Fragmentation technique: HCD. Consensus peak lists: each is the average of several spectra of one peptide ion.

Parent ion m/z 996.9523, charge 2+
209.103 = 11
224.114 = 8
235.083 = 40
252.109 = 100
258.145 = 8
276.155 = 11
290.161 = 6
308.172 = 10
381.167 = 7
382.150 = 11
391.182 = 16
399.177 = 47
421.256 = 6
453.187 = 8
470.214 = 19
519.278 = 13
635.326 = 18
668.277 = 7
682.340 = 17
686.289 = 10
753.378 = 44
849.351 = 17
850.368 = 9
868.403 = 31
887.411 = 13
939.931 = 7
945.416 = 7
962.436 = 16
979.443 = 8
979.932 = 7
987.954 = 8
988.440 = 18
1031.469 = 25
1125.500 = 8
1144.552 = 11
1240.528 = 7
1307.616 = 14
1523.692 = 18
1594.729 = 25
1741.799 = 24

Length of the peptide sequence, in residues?
Its length is 16 residues.

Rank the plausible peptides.
NHFASEYIYN(deam)AYKDEK [secure, 99%]

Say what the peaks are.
{"b2": 252.109, "b3": 399.177, "y6": 753.378, "b2-NH3": 235.083, "y7": 868.403, "y13": 1594.729, "y8": 1031.469, "y14": 1741.799, "b4": 470.214, "parent-NH3^2": 988.440, "y12": 1523.692, "b7": 849.351, "y5": 682.340, "b8": 962.436, "y3": 391.182, "y10": 1307.616, "y4": 519.278, "y9": 1144.552, "y2": 276.155, "b3-NH3": 382.150, "b6": 686.289, "b7 13C": 850.368, "parent-H2O^2": 987.954, "a2": 224.114, "b4-NH3": 453.187, "y2-H2O": 258.145, "b9": 1125.500, "b6-H2O": 668.277, "b3-H2O": 381.167, "b10": 1240.528, "y15^2": 939.931, "b8-NH3": 945.416}